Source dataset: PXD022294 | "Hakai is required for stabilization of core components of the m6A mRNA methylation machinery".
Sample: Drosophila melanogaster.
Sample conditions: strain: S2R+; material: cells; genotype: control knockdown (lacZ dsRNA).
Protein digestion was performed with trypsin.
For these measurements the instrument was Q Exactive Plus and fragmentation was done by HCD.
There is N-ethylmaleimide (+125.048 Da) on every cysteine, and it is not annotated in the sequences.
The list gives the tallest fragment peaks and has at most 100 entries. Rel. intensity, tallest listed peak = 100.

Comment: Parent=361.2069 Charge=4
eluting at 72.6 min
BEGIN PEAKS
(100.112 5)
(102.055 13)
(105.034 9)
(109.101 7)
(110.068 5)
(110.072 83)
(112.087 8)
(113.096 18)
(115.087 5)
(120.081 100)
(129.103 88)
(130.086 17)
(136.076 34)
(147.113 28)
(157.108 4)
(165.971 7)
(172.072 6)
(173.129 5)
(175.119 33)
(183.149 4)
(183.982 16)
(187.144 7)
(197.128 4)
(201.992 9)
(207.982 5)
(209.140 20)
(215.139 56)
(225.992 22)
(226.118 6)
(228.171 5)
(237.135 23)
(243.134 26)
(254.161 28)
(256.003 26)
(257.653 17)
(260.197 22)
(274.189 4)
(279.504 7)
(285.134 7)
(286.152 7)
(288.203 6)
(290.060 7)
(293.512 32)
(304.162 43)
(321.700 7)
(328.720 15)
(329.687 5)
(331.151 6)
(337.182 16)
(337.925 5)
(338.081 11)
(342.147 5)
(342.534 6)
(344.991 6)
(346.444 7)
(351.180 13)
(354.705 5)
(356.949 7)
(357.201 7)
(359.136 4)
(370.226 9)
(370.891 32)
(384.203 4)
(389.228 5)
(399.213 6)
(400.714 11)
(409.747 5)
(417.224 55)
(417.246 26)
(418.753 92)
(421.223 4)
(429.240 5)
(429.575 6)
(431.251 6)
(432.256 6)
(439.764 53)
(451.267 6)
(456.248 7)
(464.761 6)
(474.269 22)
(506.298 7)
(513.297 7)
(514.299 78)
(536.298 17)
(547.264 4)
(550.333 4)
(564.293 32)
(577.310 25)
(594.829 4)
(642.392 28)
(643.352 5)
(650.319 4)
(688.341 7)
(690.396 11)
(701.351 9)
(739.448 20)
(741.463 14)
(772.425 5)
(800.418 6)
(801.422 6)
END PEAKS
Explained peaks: 175.12 -> y1 +R | 304.16 -> y2 +E | 417.25 -> y3 +L | 514.30 -> y4 +P | 257.65 -> y4^2+ | 642.39 -> y5 +K | 321.70 -> y5^2+ | 741.46 -> y6 +V | 439.76 -> y7^2+ +H | 293.51 -> y7^3+ | 594.83 -> y9^2+ +YF | 643.35 -> y10^2+ +P | 429.24 -> y10^3+ | 254.16 -> b2 +RP | 417.22 -> b3 +Y | 564.29 -> b4 +F | 701.35 -> b5 +H | 351.18 -> b5^2+ | 800.42 -> b6 +V | 400.71 -> b6^2+ | 464.76 -> b7^2+ +K | 157.11 -> y1-H2O | 286.15 -> y2-H2O | 431.25 -> y7-NH3^2+ | 237.14 -> b2-NH3 | 399.21 -> b3-H2O | 547.26 -> b4-NH3 | 456.25 -> b7-NH3^2+ | 389.23 -> a3 | 536.30 -> a4 | 772.43 -> a6 | 356.95 -> parent-NH3^4+ | 215.14 -> LE-CO internal | 228.17 -> VK internal | 243.13 -> LE internal | 285.13 -> FH internal | 384.20 -> FHV internal | 102.06 -> Imm-E | 110.07 -> Imm-H | 112.09 -> Imm-R-NH3 | 120.08 -> Imm-F | 136.08 -> Imm-Y | 357.20 -> parent-NH3^4+ isotope | 429.58 -> y10^3+ isotope
Interpretation: RPYFHVKPLER
Estimated confidence: high
PTMs: none
Bond coverage: 10 of 10
Measured neutral mass: 1440.798 Da